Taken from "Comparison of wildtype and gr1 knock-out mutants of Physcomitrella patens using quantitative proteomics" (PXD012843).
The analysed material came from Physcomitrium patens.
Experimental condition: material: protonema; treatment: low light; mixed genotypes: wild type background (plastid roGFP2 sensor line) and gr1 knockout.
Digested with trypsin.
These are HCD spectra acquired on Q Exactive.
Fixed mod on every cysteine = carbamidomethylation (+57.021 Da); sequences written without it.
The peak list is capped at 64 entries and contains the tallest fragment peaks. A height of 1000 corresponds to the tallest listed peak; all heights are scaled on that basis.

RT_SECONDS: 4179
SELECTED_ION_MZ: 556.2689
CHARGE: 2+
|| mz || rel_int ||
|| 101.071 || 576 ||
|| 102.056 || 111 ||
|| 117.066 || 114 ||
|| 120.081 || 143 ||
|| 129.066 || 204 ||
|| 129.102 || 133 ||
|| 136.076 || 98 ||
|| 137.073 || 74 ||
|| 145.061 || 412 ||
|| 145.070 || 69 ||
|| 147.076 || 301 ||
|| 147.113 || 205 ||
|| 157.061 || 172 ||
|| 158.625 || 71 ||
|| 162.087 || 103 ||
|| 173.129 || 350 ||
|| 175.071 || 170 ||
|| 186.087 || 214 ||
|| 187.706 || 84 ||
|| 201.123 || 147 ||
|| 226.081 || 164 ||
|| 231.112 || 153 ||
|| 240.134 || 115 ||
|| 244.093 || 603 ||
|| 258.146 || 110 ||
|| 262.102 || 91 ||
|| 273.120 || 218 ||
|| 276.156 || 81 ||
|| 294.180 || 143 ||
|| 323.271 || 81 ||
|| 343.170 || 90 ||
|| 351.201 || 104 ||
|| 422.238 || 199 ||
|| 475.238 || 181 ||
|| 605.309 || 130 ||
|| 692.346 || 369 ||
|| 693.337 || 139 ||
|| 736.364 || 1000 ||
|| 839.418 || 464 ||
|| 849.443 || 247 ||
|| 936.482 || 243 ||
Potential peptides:
* SGQFSDTLEK [secure]
Modifications: none | Formula: C47H74N12O19 | Intensity explained: 37% | Bonds covered: 6 of 9 | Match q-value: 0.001 | From protein: phosphoglycerate mutase (2,3-diphosphoglycerate-independent) (LOC112287967, A9T0F6) | Position in protein: 374-383 | Organism: Physcomitrium patens
Annotated peaks:
101.071 imm. Q
102.056 imm. E
117.066 a2
120.081 imm. F
129.102 y1-H2O
145.061 b2
147.113 y1
258.146 y2-H2O
273.120 b3
276.156 y2
475.238 y8-H2O++
605.309 y5
692.346 y6
839.418 y7
Probable second peptide in the scan: SSSLGQEAGFK (2+), giving b2 175.071, b3 262.102, y2 294.180, y3 351.201, y4 422.238, y7 736.364, y8 849.443, y9 936.482